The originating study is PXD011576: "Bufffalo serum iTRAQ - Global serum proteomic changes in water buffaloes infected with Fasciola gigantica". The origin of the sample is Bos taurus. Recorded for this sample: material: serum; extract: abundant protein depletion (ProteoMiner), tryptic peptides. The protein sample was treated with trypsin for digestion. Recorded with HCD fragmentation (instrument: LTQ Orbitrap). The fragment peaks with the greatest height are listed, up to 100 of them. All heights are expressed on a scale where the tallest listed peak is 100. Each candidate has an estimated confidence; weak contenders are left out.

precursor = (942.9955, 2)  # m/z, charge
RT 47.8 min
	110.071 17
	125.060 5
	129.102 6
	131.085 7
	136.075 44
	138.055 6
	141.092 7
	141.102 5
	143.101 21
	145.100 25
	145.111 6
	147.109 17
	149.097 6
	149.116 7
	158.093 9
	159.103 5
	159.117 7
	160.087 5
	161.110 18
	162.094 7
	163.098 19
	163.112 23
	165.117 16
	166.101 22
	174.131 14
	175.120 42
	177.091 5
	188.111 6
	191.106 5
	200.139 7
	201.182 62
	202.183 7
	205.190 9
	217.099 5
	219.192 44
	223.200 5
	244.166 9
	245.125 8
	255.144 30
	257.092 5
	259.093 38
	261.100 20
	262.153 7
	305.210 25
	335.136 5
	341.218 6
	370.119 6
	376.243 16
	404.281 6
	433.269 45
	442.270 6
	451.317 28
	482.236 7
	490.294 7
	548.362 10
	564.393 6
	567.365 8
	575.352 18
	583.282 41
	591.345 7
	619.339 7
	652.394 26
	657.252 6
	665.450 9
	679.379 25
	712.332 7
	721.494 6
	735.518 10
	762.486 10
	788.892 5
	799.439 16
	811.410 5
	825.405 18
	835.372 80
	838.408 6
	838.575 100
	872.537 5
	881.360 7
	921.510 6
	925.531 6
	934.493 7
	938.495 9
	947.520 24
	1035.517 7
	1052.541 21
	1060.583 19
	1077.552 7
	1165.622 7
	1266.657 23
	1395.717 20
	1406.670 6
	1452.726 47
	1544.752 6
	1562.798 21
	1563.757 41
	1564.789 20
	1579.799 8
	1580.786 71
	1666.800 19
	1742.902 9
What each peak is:
136.075 → imm(Y)
158.093 → y1-NH3
175.120 → y1
245.125 → y2-NH3
262.153 → y2
341.218 → int. LNL
433.269 → b1
442.270 → int. TLNL
482.236 → y4
490.294 → b2
583.282 → y5
591.345 → a3
619.339 → b3
712.332 → y6
825.405 → y7
934.493 → precursor-NH3++
938.495 → y8
947.520 → b6
1035.517 → y9-NH3
1052.541 → y9
1060.583 → b7
1165.622 → y10
1266.657 → y11
1395.717 → y12
1452.726 → y13
Best match: [iTRAQ8plex]-QGETLNLLETGYSR
Estimated confidence: very high
Alternatives: none in contention
PTMs: an iTRAQ 8-plex tag on the N-terminus
Chemical formula: C74[13C]7H133N22[15N]O28
Bond coverage: 12 of 13
Observed mass: 1883.976 Da